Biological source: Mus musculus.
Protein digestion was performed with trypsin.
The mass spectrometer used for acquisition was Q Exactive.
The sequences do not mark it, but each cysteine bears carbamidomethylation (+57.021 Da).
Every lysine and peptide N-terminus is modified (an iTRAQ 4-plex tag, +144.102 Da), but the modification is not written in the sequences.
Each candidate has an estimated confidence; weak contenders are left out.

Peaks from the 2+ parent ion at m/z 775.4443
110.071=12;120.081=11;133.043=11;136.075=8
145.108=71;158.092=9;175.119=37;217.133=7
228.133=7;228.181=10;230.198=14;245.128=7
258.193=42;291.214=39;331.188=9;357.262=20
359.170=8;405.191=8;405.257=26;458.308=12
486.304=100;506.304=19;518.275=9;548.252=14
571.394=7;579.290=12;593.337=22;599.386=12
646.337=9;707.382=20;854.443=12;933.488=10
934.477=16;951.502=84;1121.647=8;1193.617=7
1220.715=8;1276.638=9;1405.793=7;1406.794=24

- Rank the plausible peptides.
  IVEIPFNSTNK - 0.99

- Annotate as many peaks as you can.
  y1 (291.214), y2 (405.257), y3 (506.304), y4 (593.337), y5 (707.382), y6 (854.443), y7 (951.502), y9 (1193.617), b1 (258.193), b2 (357.262), b3 (486.304), b4 (599.386), y7-H2O (933.488), y7-NH3 (934.477), a1 (230.198), a3 (458.308), a4 (571.394), internal PF-CO (217.133), internal PF (245.128), internal PFN (359.170), immonium F (120.081), intact tag (145.108)

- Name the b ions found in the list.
  b1, b2, b3 and b4.